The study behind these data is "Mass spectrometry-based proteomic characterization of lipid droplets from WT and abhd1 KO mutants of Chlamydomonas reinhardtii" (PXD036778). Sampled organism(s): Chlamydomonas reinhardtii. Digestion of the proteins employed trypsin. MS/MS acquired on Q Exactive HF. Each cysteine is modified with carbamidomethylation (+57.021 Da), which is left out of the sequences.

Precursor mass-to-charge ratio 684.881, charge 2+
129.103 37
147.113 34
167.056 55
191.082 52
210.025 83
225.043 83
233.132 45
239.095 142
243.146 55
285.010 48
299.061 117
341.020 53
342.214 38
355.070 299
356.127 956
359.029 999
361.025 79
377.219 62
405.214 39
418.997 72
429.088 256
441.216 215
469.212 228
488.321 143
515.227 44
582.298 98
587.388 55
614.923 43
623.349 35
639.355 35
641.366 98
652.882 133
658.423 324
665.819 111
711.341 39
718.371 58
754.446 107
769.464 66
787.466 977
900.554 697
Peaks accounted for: 787.466 (y7), 356.127 (b3), 900.554 (y8), 658.423 (y6), 469.212 (b4), 441.216 (a4), 488.321 (y4), 652.882 (p-CH4SO++), 582.298 (b5), 769.464 (y7-H2O), 243.146 (int NK), 587.388 (y5), 191.082 (b2-H2O), 405.214 (b4-CH4SO), 711.341 (b6), 342.214 (int VNK), 129.103 (y1-H2O), 147.113 (y1)
Matches:
1. [-17.0265]-QPM[+15.9949]LLEAVNKVK (0.99)
Mods: cyclisation to pyroglutamate on the N-terminus and oxidation on M3
Theoretical neutral mass: 1367.7483 Da
Matched intensity: 59%
Backbone bonds with an ion: 7 of 11
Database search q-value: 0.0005
From protein: Peroxisomal biogenesis factor 11 (CHLRE_06g263300v5, A0A2K3DMT5)
Species: Chlamydomonas reinhardtii
Neutral mass: 1367.747 Da